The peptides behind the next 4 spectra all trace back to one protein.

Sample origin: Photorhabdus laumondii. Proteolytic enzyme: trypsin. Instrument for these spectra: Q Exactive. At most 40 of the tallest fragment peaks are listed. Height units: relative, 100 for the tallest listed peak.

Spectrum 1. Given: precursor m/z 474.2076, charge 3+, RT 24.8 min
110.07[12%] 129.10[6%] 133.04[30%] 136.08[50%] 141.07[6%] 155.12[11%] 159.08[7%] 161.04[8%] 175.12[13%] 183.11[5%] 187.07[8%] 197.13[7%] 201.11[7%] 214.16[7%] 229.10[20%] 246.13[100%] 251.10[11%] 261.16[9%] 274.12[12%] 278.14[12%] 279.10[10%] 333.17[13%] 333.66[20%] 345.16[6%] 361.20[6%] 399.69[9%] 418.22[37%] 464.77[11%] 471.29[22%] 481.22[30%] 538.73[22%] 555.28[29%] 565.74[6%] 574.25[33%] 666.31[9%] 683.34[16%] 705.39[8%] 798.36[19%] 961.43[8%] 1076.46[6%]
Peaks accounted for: y1+ = 175.12; y2+ = 361.20; y3+ = 418.22; y4+ = 555.28; y4++ = 278.14; y5+ = 683.34; y6+ = 798.36; y6++ = 399.69; y7+ = 961.43; y7++ = 481.22; y8+ = 1076.46; y8++ = 538.73; y9++ = 574.25; b2+ = 274.12; b3+ = 345.16; y5-NH3+ = 666.31; y5-NH3++ = 333.66; y9-NH3++ = 565.74; a1+ = 133.04; a2+ = 246.13; int AD-CO = 159.08; int AD = 187.07; int DY-CO = 251.10; int DY = 279.10; imm(H) = 110.07; imm(Y) = 136.08
Best candidate: C(cam)LADYDQHGWR (prob. 99%)

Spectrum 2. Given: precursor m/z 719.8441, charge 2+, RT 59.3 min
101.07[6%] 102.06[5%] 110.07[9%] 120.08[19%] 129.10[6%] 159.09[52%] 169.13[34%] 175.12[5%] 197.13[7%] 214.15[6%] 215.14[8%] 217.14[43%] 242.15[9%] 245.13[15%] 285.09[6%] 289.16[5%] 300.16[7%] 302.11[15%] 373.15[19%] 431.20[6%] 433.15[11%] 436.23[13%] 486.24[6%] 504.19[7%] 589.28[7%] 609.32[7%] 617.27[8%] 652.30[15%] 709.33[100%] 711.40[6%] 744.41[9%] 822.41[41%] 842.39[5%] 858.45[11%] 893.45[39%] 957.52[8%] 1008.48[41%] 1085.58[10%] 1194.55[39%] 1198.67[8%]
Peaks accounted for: y1+ = 175.12; y3+ = 289.16; y4+ = 436.23; y6+ = 652.30; y7+ = 709.33; y8+ = 822.41; y9+ = 893.45; y10+ = 1008.48; y11+ = 1194.55; b2+ = 245.13; b5+ = 617.27; a2+ = 217.14; a5+ = 589.28; int DAI = 300.16; int WD = 302.11; int WDA = 373.15; int MWD = 433.15; int WDAI = 486.24; int MWDA = 504.19; imm(E) = 102.06; imm(F) = 120.08; imm(W) = 159.09
Best candidate: LMWDAIGSEFGGR (prob. 99%)
Another precursor seems to contribute: QLIQVNPDILMR (2+), giving b2+ = 242.15; y6+ = 744.41; y7+ = 858.45; y8+ = 957.52; y9+ = 1085.58; y10+ = 1198.67

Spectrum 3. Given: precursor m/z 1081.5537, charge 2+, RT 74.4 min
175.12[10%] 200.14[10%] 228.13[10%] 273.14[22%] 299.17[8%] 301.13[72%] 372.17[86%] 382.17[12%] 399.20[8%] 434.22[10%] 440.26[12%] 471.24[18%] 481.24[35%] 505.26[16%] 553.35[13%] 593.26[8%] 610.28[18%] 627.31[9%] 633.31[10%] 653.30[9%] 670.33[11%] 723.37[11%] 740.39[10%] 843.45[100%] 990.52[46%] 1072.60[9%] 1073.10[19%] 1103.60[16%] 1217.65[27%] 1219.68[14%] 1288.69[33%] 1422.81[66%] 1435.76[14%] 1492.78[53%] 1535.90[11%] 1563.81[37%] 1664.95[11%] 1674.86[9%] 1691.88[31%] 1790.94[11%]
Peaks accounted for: y1+ = 175.12; y3+ = 434.22; y4+ = 505.26; y5+ = 633.31; y7+ = 843.45; y8+ = 990.52; y9+ = 1103.60; y10+ = 1217.65; y11+ = 1288.69; y12+ = 1435.76; y13+ = 1492.78; y14+ = 1563.81; y15+ = 1691.88; y16+ = 1790.94; b2+ = 301.13; b3+ = 372.17; b4+ = 471.24; b6+ = 670.33; y15-NH3+ = 1674.86; b6-NH3+ = 653.30; a2+ = 273.14; int AVQ = 299.17
Best candidate: NWAVQAGFANLFPLQAC(cam)VR (prob. 99%)
Another precursor seems to contribute: QVGNVELPQEAFLAILHVGK (2+), giving b2+ = 228.13; b4+ = 399.20; y4+ = 440.26; y5+ = 553.35; b6+ = 627.31; b7+ = 740.39; y13+ = 1422.81; y14+ = 1535.90; y15+ = 1664.95

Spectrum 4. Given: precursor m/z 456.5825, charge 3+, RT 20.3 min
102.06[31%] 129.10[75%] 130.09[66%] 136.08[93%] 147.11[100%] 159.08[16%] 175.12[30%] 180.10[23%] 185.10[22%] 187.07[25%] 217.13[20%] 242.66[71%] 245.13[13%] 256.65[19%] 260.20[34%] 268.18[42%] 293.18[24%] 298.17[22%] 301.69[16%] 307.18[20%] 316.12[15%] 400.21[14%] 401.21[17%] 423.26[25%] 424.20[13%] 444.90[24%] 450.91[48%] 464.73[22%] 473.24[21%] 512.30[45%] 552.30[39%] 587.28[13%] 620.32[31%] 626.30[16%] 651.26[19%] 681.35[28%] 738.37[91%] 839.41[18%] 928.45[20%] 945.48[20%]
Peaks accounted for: y1+ = 147.11; y2+ = 260.20; y3+ = 423.26; y4+ = 552.30; y5+ = 681.35; y6+ = 738.37; y7+ = 839.41; y10++ = 620.32; b8+ = 945.48; b8++ = 473.24; y1-H2O+ = 129.10; y1-NH3+ = 130.09; b2-NH3+ = 268.18; b4-NH3+ = 512.30; b4-NH3++ = 256.65; b5-NH3++ = 307.18; b7-NH3++ = 400.21; b8-NH3+ = 928.45; b8-NH3++ = 464.73; precursor-NH3+++ = 450.91; int TG = 159.08; int GE = 187.07; int PF-CO = 217.13; int PF = 245.13; int GEE = 316.12; imm(E) = 102.06; imm(Y) = 136.08
Best candidate: KRPFTGEEYLK (prob. 99%)

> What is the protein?
4-hydroxyphenylacetate 3-monooxygenase, oxygenase component (hpaB, A0A6L9JNE8).

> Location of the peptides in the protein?
KRPFTGEEYLK (11-21), NWAVQAGFANLFPLQACVR (290-308), LMWDAIGSEFGGR (441-453), CLADYDQHGWR (492-502).

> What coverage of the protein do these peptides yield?
That is 54 of 520 residues, so 10%.